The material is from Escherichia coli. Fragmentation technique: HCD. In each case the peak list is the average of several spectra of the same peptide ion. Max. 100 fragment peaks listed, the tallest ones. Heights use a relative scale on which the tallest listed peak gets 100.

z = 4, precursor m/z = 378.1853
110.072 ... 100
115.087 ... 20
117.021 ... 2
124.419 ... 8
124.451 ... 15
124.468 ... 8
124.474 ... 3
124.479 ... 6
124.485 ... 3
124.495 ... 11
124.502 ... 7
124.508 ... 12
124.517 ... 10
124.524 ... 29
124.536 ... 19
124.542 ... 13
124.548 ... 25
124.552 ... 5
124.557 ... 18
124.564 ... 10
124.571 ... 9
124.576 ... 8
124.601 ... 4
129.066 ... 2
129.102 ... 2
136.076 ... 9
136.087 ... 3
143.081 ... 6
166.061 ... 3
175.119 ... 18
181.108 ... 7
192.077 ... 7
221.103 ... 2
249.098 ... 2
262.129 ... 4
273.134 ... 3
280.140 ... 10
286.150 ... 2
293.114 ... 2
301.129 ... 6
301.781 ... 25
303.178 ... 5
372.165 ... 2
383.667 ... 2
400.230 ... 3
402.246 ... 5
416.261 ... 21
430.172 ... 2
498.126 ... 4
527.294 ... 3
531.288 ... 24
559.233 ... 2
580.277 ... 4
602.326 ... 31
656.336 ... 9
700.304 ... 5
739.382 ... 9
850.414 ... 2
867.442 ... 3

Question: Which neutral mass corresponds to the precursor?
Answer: From (m/z − 1.00728) × 4 we get 1508.712 Da.

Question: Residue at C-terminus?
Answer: Arginine (R).

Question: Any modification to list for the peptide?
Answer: No, none to report.

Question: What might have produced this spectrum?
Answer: AAAHYEQHADLQR
How sure: almost certain, 99%

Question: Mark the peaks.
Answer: imm H (110.072), a2 (115.087), imm Y (136.076), b2 (143.081), y1 (175.119), internal-HY-CO (273.134), internal-AAH (280.140), y2-NH3 (286.150), internal-YE (293.114), internal-HY (301.129), y2 (303.178), internal-AHY (372.165), y3 (416.261), internal-HYE (430.172), y4 (531.288), y9²⁺ (580.277), y5 (602.326), y6 (739.382), y7-NH3 (850.414), y7 (867.442)

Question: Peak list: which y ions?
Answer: y1, y2, y3, y4, y5, y6, y7 and y9.

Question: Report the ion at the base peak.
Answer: That peak, m/z 110.072, is imm H: the immonium ion of histidine.

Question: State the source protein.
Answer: Malonyl-[acyl-carrier protein] O-methyltransferase (bioC, P12999), residues 16 to 28.